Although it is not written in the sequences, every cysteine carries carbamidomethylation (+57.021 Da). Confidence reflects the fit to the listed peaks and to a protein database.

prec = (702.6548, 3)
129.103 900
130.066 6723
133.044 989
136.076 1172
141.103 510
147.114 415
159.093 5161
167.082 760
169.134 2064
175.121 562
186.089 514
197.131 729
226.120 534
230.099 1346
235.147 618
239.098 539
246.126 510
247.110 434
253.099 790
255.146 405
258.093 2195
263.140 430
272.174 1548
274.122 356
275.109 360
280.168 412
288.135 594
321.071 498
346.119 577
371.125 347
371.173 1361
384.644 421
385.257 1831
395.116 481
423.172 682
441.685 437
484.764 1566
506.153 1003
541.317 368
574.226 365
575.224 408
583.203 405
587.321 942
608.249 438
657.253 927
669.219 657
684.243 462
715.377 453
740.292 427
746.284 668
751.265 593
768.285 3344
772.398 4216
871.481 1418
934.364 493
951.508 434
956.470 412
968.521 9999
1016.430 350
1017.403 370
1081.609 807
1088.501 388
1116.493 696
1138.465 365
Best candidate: VYCCGQPCLPVGQSDLPR (prob. 0.80) / VYCCGQPCLPVGQSDIPR (prob. 0.20)
Mass alone cannot separate the I and L versions.
Measured neutral mass: 2104.943 Da
Peaks accounted for for the leading candidate: 133.04 (imm C(cam)), 136.08 (imm Y), 169.13 (internal-PV-CO), 175.12 (y1), 186.09 (internal-GQ), 197.13 (internal-PV), 226.12 (internal-QP), 230.10 (internal-PC-CO), 235.15 (a2), 255.15 (y2-NH3), 258.09 (internal-PC), 263.14 (b2), 272.17 (y2), 274.12 (internal-CL), 321.07 (internal-CC), 346.12 (internal-CGQ), 385.26 (y3), 423.17 (b3), 484.76 (y9 2+), 506.15 (internal-CCGQ), 583.20 (b4), 587.32 (y5), 715.38 (y6), 740.29 (a6), 751.27 (b6-NH3), 768.29 (b6), 772.40 (y7), 968.52 (y9), 1081.61 (y10), 1138.47 (b9)

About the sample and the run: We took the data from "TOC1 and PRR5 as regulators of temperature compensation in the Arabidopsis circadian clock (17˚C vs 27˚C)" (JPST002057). The sample material stems from Arabidopsis thaliana. Protein cleavage by trypsin. The spectra come from Orbitrap Exploris 480, and fragmentation was by HCD.